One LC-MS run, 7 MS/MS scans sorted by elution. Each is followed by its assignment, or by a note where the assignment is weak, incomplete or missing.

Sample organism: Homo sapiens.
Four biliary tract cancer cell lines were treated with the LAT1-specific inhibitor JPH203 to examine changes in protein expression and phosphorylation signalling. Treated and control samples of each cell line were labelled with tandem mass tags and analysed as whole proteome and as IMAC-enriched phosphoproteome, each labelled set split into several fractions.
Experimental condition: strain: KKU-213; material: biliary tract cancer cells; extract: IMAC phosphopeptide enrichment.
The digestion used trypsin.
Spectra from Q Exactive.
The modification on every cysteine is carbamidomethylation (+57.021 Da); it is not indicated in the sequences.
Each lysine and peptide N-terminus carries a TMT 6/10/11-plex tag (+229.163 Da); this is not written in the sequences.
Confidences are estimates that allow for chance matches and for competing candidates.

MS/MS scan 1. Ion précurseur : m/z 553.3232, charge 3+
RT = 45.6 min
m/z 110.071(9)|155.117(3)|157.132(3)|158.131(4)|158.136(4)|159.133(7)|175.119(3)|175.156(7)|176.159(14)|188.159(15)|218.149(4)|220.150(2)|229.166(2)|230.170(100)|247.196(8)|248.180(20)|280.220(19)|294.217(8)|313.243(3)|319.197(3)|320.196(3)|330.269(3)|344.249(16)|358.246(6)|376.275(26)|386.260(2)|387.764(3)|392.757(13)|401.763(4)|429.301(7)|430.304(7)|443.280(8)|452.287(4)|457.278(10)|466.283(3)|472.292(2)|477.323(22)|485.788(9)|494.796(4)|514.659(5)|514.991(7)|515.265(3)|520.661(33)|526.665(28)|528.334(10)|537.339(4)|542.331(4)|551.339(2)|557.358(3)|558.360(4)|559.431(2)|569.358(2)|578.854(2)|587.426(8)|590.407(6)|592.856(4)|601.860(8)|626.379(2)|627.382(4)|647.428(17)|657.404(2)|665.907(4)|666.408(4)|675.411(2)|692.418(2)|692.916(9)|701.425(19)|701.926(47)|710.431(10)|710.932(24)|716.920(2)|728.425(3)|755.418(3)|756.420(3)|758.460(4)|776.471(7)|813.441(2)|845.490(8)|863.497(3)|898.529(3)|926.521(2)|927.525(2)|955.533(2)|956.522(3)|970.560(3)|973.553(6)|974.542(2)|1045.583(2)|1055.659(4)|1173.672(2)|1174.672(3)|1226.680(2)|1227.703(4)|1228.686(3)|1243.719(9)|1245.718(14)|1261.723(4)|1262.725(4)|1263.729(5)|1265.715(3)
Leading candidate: KQS[Phospho]EGLTK
Match probability: 0.99
Theoretical neutral mass: 1656.9420 Da; Precursor mass error: +3.5 ppm
Assigned peaks:
- cleaved tag, 230.170
- b1^2, 294.217
- b2^2, 358.246
- y1, 376.275
- b3-H3PO4^2, 392.757
- b4-H3PO4^2, 457.278
- y2, 477.323
- b5-H3PO4^2, 485.788
- parent-H3PO4^3, 520.661
- b6-H3PO4^2, 542.331
- a1, 559.431
- b1, 587.426
- y3, 590.407
- b7-H3PO4^2, 592.856
- y4, 647.428
- y5-H2O, 758.460
- y5, 776.471
- y6-H3PO4, 845.490
- y7-H3PO4, 973.553

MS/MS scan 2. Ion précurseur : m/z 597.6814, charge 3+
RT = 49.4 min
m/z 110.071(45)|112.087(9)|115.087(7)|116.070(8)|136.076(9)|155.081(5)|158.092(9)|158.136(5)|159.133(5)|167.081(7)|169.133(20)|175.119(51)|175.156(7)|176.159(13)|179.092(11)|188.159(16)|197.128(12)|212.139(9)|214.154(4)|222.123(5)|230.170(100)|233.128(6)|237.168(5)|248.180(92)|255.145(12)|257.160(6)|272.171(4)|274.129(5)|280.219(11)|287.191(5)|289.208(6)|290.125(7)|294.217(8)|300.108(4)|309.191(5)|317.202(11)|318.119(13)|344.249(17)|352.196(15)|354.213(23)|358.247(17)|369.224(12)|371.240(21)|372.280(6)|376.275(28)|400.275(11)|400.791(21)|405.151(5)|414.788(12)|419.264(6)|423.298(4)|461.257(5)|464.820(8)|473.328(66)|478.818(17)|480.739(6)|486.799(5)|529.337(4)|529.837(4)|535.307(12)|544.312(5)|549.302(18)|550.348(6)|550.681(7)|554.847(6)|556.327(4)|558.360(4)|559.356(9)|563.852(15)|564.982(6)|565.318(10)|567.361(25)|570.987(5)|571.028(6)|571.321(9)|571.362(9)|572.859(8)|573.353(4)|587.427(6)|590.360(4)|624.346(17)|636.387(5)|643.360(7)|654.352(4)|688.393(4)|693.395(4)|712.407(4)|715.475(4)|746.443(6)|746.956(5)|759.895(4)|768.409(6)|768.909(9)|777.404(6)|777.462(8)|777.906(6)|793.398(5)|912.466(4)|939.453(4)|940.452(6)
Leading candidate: KQIQTS[Phospho]PVPVR
Match probability: 0.95
Theoretical neutral mass: 1790.0221 Da; Precursor mass error: +0.1 ppm; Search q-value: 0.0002
Assigned peaks:
- immonium R-NH3, 112.087
- y1-NH3, 158.092
- y1, 175.119
- cleaved tag, 230.170
- y2-NH3, 257.160
- b1^2, 294.217
- y3-NH3, 354.213
- b2^2, 358.247
- y3, 371.240
- b3^2, 414.788
- b4^2, 478.818
- b5^2, 529.337
- b5^2+i, 529.837
- b6-H3PO4^2, 563.852
- y5, 567.361
- b1, 587.427
- y6-H3PO4, 636.387

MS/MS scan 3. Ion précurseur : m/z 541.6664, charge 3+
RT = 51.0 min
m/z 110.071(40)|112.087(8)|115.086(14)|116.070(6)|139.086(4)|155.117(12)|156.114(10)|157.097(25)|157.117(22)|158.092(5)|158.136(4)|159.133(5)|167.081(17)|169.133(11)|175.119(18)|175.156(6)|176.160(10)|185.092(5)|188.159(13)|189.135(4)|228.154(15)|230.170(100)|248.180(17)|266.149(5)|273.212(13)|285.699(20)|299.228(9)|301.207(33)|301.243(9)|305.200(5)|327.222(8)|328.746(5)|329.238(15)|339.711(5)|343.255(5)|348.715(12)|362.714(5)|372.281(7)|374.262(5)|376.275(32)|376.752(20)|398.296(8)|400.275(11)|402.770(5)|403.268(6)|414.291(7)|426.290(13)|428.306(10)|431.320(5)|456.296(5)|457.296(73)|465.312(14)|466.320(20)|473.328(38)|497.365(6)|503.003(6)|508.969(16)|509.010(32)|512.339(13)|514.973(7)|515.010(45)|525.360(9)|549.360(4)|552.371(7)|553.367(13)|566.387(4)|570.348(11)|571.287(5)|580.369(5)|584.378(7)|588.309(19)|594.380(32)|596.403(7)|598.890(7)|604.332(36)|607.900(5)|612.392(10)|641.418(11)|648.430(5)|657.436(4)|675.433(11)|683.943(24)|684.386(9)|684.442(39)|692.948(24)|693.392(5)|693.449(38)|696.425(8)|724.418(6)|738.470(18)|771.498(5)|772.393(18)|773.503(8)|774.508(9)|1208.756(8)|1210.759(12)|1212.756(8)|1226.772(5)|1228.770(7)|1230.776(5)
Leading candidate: VPVS[Phospho]KTPK
Match probability: 0.65
Competing matches: VPVSKT[Phospho]PK (0.35)
Same sequence; the site is what is uncertain.
Assigned peaks (top candidate):
- cleaved tag, 230.170
- a1, 301.243
- b1, 329.238
- y1, 376.275
- a2, 398.296
- b2, 426.290
- y2-NH3, 456.296
- y4^2, 466.320
- y2, 473.328
- a3, 497.365
- parent-H3PO4^3, 509.010
- b3, 525.360
- b4-H3PO4, 594.380
- y7-H3PO4^2, 598.890

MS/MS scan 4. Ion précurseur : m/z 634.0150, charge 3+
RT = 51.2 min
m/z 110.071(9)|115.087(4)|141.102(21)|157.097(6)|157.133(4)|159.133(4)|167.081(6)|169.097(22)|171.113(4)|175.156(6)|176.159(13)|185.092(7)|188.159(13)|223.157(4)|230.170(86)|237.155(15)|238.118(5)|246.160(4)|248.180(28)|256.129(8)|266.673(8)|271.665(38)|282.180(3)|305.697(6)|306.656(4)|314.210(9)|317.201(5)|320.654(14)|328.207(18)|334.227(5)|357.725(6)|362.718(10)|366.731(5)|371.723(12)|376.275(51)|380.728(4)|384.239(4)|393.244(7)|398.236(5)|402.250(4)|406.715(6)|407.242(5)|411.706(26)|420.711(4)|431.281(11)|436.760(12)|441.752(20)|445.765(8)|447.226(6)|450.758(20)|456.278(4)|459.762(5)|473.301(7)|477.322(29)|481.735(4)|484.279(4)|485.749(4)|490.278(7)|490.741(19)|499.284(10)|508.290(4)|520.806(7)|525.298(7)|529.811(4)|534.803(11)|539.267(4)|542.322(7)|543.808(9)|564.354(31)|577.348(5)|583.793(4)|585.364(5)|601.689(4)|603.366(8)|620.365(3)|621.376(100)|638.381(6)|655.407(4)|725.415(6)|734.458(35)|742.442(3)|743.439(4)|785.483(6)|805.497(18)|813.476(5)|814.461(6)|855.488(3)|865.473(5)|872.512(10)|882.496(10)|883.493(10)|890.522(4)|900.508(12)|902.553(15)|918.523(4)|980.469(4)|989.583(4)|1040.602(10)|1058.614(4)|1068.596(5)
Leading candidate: SRS[Phospho]LSASPALGSTK
Match probability: 0.99
Theoretical neutral mass: 1899.0232 Da; Precursor mass error: -0.0 ppm; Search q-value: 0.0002
Assigned peaks:
- internal-PA-CO, 141.102
- internal-SP-CO, 157.097
- internal-SP-H2O, 167.081
- internal-PA, 169.097
- internal-LG, 171.113
- internal-SP, 185.092
- cleaved tag, 230.170
- b2^2, 237.155
- internal-ASP-H2O, 238.118
- internal-ASP, 256.129
- b3-H3PO4^2, 271.665
- internal-PAL, 282.180
- b1, 317.201
- b3^2, 320.654
- b4-H3PO4^2, 328.207
- b5-H3PO4^2, 371.723
- y1, 376.275
- b6-H3PO4^2, 407.242
- b5-H2O^2, 411.706
- b5^2, 420.711
- b6-H2O^2, 447.226
- b7-H3PO4^2, 450.758
- b2-NH3, 456.278
- b2, 473.301
- y2, 477.322
- b7-H2O^2, 490.741
- b8-H3PO4^2, 499.284
- b9-H3PO4^2, 534.803
- b8-H2O^2, 539.267
- b3-H3PO4, 542.322
- y3, 564.354
- b9^2, 583.793
- y4-H2O, 603.366
- y4, 621.376
- b4-H3PO4, 655.407
- y5, 734.458
- b5-H3PO4, 742.442
- y6, 805.497
- b6-H3PO4, 813.476
- b7-H3PO4, 900.508
- y7, 902.553
- b7-H2O, 980.469
- y8, 989.583
- b9-H3PO4, 1068.596

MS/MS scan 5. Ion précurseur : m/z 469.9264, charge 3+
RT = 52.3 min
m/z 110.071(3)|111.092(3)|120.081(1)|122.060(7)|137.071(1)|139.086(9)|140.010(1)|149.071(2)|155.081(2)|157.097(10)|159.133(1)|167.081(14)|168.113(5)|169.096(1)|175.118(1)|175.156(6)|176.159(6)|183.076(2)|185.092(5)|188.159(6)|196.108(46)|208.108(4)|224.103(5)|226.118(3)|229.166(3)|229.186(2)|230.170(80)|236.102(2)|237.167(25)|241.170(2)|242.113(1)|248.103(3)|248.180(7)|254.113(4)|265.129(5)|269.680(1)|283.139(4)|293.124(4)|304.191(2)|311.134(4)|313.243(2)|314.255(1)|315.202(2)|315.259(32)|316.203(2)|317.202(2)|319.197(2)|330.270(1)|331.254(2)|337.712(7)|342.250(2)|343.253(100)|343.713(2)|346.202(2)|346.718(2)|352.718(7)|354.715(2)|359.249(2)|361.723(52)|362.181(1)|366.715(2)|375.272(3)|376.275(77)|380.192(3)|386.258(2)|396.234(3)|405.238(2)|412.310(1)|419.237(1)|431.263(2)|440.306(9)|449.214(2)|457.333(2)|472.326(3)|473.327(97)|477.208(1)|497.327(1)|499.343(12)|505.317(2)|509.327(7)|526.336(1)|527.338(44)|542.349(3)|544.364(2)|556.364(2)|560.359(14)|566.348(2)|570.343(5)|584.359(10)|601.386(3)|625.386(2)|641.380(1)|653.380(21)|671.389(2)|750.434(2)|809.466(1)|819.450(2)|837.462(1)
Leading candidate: LPSGS[Phospho]PSPK
Match probability: 0.95
Theoretical neutral mass: 1406.7576 Da; Precursor mass error: -0.2 ppm; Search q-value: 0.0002
Assigned peaks:
- internal-PS-CO, 157.097
- internal-PS-H2O, 167.081
- internal-PS, 185.092
- internal-PSG-H2O, 224.103
- cleaved tag, 230.170
- y2^2, 237.167
- internal-PSG, 242.113
- a1, 315.259
- b1, 343.253
- y1-NH3, 359.249
- y1, 376.275
- a2, 412.310
- b2, 440.306
- y2, 473.327
- a3, 499.343
- b3-H2O, 509.327
- b3, 527.338
- y3-H2O, 542.349
- a4, 556.364
- y3, 560.359
- b4-H2O, 566.348
- b4, 584.359
- b5-H3PO4, 653.380
- b6-H3PO4, 750.434
- b7-H3PO4, 837.462

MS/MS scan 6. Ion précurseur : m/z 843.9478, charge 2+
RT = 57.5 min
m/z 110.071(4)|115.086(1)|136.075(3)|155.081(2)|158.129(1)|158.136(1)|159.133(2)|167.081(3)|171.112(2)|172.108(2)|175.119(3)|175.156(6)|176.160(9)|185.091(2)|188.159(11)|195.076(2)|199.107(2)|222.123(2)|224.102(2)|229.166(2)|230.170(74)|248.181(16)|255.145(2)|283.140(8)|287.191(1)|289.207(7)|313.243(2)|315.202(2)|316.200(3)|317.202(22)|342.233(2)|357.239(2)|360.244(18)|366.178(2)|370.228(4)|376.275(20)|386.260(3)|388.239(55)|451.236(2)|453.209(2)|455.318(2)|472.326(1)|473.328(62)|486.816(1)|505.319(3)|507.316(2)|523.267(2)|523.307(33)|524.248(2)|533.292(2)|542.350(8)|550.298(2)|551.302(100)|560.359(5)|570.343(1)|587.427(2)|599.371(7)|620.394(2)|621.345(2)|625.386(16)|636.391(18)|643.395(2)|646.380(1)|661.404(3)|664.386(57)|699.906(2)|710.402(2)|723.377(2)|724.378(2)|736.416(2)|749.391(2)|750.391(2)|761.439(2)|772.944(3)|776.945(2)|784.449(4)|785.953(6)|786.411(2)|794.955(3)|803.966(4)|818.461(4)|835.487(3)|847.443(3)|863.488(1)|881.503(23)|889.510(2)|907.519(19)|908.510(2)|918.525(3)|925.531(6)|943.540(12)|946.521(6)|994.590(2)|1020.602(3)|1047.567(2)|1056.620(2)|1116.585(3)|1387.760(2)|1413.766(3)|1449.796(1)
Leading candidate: SAYLPGQTS[Phospho]PK
Match probability: 0.75
Competing matches: SAYLPGQT[Phospho]SPK (0.20)
Same sequence; the site is what is uncertain.
Assigned peaks (top candidate):
- immonium Y, 136.075
- internal-PG, 155.081
- cleaved tag, 230.170
- internal-PGQ, 283.140
- a1, 289.207
- b1, 317.202
- a2, 360.244
- b2-H2O, 370.228
- y1, 376.275
- b2, 388.239
- y2-H2O, 455.318
- y2, 473.328
- a3, 523.307
- b3-H2O, 533.292
- y3-H3PO4, 542.350
- b3, 551.302
- a4, 636.391
- y4-H3PO4, 643.395
- b4-H2O, 646.380
- b4, 664.386
- b5, 761.439
- parent-H3PO4^2, 794.955
- b6, 818.461
- a7, 918.525
- y7-H3PO4, 925.531
- b7, 946.521
- b8, 1047.567
- b9-H3PO4, 1116.585

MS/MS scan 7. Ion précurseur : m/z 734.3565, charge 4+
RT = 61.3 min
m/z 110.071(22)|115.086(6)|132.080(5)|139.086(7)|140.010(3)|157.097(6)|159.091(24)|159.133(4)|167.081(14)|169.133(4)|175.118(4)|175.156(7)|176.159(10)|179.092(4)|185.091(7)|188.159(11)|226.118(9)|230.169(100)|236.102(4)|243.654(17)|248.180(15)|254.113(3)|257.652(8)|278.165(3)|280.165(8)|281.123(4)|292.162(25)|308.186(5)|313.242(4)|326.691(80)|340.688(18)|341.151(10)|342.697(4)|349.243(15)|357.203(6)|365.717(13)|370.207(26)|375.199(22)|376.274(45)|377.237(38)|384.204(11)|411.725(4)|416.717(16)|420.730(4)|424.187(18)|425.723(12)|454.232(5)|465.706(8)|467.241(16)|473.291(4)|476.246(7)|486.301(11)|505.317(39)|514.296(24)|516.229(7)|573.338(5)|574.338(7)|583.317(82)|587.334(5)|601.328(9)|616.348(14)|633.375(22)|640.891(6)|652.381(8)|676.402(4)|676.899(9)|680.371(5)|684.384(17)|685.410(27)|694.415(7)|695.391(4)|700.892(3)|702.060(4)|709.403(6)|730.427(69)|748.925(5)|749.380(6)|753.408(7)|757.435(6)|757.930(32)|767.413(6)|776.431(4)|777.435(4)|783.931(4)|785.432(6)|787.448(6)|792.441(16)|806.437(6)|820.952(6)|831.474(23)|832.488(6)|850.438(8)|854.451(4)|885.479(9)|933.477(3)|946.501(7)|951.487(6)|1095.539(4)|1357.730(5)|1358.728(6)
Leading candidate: FHS[Phospho]PSTTWS[Phospho]PNKDTPQEK
Match probability: 0.95
Theoretical neutral mass: 2933.3970 Da; Precursor mass error: -0.0 ppm
Assigned peaks:
- immonium H, 110.071
- internal-PS-CO, 157.097
- immonium W, 159.091
- internal-PS-H2O, 167.081
- internal-PS, 185.091
- internal-PQ, 226.118
- cleaved tag, 230.169
- b2^2, 257.652
- b3-H3PO4^2, 292.162
- y3-H2O^2, 308.186
- b4-H3PO4^2, 340.688
- b3^2, 341.151
- a1, 349.243
- y4-NH3^2, 357.203
- y4^2, 365.717
- y1, 376.274
- b1, 377.237
- b5-H3PO4^2, 384.204
- b5-H2O^2, 424.187
- internal-KD, 473.291
- a2, 486.301
- y2, 505.317
- b2, 514.296
- internal-KDT, 574.338
- b3-H3PO4, 583.317
- internal-NKD, 587.334
- y3-NH3, 616.348
- y3, 633.375
- y7^2, 652.381
- b4-H3PO4, 680.371
- internal-PNKD, 684.384
- y8-NH3^2, 700.892
- y8^2, 709.403
- y4, 730.427
- y9-H2O^2, 748.925
- y9^2, 757.930
- internal-PNKDT, 785.432
- y10-H3PO4^2, 792.441
- y5, 831.474
- y11-H3PO4^2, 885.479
- y6, 946.501